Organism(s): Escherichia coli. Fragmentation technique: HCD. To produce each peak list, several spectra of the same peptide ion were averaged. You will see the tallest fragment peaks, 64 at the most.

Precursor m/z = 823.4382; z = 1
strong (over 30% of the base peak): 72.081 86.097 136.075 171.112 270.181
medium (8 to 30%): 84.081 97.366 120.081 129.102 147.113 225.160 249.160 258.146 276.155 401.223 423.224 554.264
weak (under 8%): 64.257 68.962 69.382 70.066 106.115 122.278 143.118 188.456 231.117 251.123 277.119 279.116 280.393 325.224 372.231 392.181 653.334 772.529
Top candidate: GIVMFEK 0.99
Calculated monoisotopic mass: 822.4310 Da
Bonds covered: 5 of 6
Residues whose order the peaks leave open: G1-I2
Assigned peaks:
72.081: Imm-V
84.081: Imm-K-NH3
86.097: Imm-L/I
120.081: Imm-F
129.102: y1-H2O+
143.118: a2+
147.113: y1+
171.112: b2+
231.117: int(VM)
251.123: int(MF-CO)
258.146: y2-H2O+
270.181: b3+
276.155: y2+
277.119: int(FE)
279.116: int(MF)
401.223: b4+
423.224: y3+
554.264: y4+
653.334: y5+